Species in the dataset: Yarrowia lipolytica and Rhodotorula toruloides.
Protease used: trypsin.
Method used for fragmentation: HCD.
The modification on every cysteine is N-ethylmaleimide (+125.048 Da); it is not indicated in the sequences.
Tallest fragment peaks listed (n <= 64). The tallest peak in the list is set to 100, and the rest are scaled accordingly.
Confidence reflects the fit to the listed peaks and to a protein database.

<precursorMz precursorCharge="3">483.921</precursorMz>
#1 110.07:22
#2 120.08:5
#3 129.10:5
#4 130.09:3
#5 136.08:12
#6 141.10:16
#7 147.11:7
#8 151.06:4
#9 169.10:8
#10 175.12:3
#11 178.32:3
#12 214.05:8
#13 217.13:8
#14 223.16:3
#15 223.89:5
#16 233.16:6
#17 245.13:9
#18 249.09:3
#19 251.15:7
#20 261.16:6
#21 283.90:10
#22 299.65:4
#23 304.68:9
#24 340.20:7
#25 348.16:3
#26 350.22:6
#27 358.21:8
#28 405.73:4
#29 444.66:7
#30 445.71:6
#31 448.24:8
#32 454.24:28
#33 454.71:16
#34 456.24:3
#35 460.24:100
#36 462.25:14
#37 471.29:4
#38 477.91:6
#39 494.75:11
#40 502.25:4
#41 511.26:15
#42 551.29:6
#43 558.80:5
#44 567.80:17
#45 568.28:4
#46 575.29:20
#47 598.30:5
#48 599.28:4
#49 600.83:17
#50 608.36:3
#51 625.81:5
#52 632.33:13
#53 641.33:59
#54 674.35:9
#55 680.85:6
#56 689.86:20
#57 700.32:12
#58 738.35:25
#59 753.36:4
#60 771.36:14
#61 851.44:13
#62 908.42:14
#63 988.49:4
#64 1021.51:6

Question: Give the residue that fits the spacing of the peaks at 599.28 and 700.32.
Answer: The separation is 101.04, consistent with threonine (T) at residue mass 101.05.

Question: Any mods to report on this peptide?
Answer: None to report.

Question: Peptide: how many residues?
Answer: 13 residues long.

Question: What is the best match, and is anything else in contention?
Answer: APFIIHATDEAHK [high]

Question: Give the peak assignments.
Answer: imm. H at 110.07; imm. F at 120.08; y1-18 at 129.10; y1-17 at 130.09; a2 at 141.10; y1 at 147.11; b2 at 169.10; int PF-28 at 217.13; int IH-28 at 223.16; int FI-28 at 233.16; int PF at 245.13; int IH at 251.15; int FI at 261.16; b6^2+ at 340.20; int PFI at 358.21; y8-18^2+ at 445.71; y8^2+ at 454.71; y12^3+ at 460.24; int PFII at 471.29; precursor-18^3+ at 477.91; y9-18^2+ at 502.25; y9^2+ at 511.26; y10-18^2+ at 558.80; y10^2+ at 567.80; y5 at 599.28; int PFIIH at 608.36; y11-18^2+ at 632.33; y11^2+ at 641.33; y12-18^2+ at 680.85; y12^2+ at 689.86; y6 at 700.32; y7-18 at 753.36; y7 at 771.36; y8 at 908.42; y9 at 1021.51